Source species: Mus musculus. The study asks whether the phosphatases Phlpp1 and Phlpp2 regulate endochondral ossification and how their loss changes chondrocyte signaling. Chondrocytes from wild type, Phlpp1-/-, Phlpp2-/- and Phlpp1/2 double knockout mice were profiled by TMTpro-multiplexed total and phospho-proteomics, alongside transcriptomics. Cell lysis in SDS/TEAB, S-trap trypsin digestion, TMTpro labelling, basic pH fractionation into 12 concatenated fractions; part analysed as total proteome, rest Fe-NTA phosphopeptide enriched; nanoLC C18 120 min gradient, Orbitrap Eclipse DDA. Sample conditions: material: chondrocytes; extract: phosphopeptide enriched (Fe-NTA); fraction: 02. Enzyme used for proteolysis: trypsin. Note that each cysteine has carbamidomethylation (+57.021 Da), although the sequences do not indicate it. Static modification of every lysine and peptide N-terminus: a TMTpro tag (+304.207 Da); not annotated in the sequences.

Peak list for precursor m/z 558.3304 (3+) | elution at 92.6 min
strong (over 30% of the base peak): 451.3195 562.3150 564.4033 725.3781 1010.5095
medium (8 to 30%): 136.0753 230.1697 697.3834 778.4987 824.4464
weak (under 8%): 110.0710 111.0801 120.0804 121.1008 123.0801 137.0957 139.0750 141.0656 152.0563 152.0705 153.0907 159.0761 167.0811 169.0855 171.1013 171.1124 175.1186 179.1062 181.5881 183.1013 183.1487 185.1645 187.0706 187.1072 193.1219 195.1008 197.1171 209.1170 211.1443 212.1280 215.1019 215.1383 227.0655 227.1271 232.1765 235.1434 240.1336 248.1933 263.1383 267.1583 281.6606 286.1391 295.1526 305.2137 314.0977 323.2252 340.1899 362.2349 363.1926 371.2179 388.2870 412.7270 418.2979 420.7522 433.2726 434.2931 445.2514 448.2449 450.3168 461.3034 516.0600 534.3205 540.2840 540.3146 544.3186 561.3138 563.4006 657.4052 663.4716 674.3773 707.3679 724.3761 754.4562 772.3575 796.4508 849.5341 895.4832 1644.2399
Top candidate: GAEYVADVLK
ID confidence: 0.99
Other contenders: none
Molecular formula: C64[13C]14H127N13[15N]4O22 | Error: +0.1 ppm | Matched intensity: 74% | Cleavages seen: 9 of 9 | From protein: Scinderin (Scin, Q60604) | Neutral mass: 1671.969 Da
Peak annotations: 136.0753 [Y immonium] | 159.0761 [AD-CO internal] | 171.1124 [VA internal] | 187.0706 [AD internal] | 187.1072 [DV-CO internal] | 215.1019 [DV internal] | 235.1434 [YV-CO internal] | 263.1383 [YV internal] | 286.1391 [VAD internal] | 305.2137 [intact tag] | 362.2349 [b1+] | 433.2726 [b2+] | 434.2931 [y1-NH3+] | 451.3195 [y1+] | 534.3205 [a3+] | 562.3150 [b3+] | 564.4033 [y2+] | 663.4716 [y3+] | 697.3834 [a4+] | 707.3679 [b4-H2O+] | 725.3781 [b4+] | 778.4987 [y4+] | 796.4508 [a5+] | 824.4464 [b5+] | 849.5341 [y5+] | 895.4832 [b6+] | 1010.5095 [b7+]